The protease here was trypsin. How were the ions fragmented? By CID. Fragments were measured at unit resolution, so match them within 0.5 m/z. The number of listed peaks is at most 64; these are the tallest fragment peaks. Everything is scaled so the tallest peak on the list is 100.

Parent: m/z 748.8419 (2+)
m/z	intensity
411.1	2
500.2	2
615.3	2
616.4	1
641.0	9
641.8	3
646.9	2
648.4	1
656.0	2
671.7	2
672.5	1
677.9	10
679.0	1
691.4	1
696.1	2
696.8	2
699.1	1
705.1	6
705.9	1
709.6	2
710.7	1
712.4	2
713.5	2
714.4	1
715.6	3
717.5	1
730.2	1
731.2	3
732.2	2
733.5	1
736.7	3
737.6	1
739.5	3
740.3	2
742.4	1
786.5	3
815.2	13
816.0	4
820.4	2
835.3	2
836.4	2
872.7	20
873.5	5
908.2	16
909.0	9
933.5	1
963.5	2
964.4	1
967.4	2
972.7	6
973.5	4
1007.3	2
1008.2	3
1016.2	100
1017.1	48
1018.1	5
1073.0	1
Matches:
1. SVEDVMTEAEATSK 90%
Mods: none; Share of listed intensity explained: 1%; Bonds covered: 2 of 13; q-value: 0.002; Residues whose order the peaks leave open: S1-V5, T7-K14
Peak annotations: 836.4 = y8, 967.4 = y9